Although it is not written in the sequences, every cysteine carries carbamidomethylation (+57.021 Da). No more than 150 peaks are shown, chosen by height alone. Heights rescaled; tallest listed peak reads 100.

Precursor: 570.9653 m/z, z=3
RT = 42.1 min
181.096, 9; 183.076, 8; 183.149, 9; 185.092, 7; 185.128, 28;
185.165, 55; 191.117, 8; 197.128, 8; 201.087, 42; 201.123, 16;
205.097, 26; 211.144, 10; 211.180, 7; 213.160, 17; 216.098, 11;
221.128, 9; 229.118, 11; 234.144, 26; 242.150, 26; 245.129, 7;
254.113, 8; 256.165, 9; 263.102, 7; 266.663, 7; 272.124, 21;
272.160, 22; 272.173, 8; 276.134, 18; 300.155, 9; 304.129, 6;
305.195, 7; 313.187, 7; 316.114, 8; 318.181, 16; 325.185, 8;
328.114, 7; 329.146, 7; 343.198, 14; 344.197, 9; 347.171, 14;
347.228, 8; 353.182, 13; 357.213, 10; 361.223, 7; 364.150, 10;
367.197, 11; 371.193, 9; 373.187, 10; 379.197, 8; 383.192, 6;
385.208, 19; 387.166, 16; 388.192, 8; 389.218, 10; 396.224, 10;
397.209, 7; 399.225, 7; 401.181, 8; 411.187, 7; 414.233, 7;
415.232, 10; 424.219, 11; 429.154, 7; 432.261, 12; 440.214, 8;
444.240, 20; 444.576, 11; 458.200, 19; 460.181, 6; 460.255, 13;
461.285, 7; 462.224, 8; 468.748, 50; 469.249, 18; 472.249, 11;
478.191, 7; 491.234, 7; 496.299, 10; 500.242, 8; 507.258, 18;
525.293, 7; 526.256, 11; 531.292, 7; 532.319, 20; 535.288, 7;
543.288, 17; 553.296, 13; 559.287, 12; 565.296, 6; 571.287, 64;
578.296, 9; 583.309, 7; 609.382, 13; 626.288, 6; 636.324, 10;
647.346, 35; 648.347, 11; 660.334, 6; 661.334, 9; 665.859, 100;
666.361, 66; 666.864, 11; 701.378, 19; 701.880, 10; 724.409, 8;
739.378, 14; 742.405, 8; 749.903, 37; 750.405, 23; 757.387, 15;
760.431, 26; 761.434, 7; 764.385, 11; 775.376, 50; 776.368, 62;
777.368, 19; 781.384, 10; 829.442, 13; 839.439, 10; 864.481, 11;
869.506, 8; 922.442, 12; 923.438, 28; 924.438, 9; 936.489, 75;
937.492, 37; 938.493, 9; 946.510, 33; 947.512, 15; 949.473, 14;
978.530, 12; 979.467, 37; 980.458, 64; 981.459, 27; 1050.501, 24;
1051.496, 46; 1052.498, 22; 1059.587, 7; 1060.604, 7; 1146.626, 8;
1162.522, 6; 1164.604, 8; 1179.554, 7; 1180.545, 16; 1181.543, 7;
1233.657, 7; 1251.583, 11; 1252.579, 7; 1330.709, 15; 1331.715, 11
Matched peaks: 936.489: y8, 468.748: y8++, 937.492: y8 13C, 185.128: b2, 469.249: y8++ 13C, 757.387: b7-H2O, 609.382: y5, 496.299: y4, 839.439: y7, 938.493: y8 13C2, 1164.604: y10, 724.409: y6, 525.293: y9++, 305.195: y5++, 383.192: b4-NH3
Proposed sequence: LANTFDIPDDIHALR
Match confidence: 0.90
Close rivals: none
Mods: none; Theoretical neutral mass: 1709.8737 Da; Error: +0.2 ppm; Backbone bonds with an ion: 8 of 14; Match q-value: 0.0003; Stretches of unproven order: L1-A2, N3-F5, H12-R15
Probably mixed in: VLPAPSSLWIDATGKR, 3+, precursor 570.99. Ions: 213.160: b2, 461.285: y4, 532.319: y5, 647.346: y6, 760.431: y7, 946.510: y8, 1059.587: y9, 1146.626: y10, 1233.657: y11, 1330.709: y12

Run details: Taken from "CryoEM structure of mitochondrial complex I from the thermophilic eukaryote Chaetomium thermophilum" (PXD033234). The material is from Thermochaetoides thermophila. Recorded for this sample: material: purified mitochondrial complex I. Digestion protease: trypsin. Acquisition: HCD on Orbitrap Fusion Lumos.